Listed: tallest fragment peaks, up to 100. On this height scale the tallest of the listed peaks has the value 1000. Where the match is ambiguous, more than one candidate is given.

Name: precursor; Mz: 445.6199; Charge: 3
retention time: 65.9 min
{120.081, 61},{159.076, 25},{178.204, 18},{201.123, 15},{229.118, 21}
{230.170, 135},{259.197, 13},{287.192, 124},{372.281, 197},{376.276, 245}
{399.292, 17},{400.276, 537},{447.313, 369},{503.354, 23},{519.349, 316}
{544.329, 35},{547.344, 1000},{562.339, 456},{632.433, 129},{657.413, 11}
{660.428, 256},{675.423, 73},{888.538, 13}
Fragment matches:
y1 +K(tmt): 376.28
y2 +A: 447.31
y3 +D: 562.34
y4 +I: 675.42
b1 +(tmt)-G: 287.19
b2 +L: 400.28
b3 +F: 547.34
b4 +I: 660.43
b6 +ID: 888.54
y3-18: 544.33
y4-18: 657.41
a1: 259.20
a2: 372.28
a3: 519.35
a4: 632.43
internal-ID-28: 201.12
internal-ID: 229.12
imm. F: 120.08
tag ion: 230.17
Call: (tmt)-GLFIIDAK(tmt), almost certain
Mass error: +0.3 ppm; Bond coverage: 7 of 7; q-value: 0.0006; Protein: Peroxiredoxin-2 (Prdx2, Q61171); Protein positions: 128-135; Observed mass: 1333.838 Da

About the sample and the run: The sample analysed here came from Mus musculus. The sample: run type: fraction series; material: liver; genotype: Hlcs floxed; time: 24 h fasted; tmt mix: eGFP-injected control and iCre-injected Hlcs liver knockout; fraction: 12. For digestion, trypsin was used. Note that the data were acquired on Orbitrap Fusion Lumos with HCD fragmentation.